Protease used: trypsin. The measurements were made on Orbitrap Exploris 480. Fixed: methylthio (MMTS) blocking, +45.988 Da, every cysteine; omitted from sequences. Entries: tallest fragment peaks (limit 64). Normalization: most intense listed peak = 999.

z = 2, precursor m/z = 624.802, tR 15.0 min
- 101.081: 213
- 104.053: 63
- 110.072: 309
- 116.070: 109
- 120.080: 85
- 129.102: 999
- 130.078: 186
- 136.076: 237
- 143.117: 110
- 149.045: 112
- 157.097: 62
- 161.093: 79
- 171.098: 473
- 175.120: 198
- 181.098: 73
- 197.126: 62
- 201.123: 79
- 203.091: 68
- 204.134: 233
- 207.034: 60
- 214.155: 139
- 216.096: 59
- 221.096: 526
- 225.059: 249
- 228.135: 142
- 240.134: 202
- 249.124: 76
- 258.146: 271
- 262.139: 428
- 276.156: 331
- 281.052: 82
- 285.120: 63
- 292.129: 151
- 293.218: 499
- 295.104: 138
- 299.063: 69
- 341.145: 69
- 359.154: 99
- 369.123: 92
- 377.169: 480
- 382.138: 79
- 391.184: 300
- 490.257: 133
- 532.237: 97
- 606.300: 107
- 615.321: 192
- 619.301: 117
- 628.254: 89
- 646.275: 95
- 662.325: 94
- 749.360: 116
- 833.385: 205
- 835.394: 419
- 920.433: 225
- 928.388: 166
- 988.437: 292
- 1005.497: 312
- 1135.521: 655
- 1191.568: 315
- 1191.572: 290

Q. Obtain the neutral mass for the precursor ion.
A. 1247.589 Da, obtained as 2 × (m/z − 1.00728).

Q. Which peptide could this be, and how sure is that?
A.
1. IGGTSDVEVN(+0.98)EK	99%

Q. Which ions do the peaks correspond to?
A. {"276.16": "y2 +EK", "391.18": "y3 +N(+0.98)", "490.26": "y4 +V", "619.30": "y5 +E", "833.39": "y7 +DV", "920.43": "y8 +S", "1135.52": "y11 +GGT", "228.14": "b3 +IGG", "129.10": "y1-H2O", "258.15": "y2-H2O", "143.12": "a2"}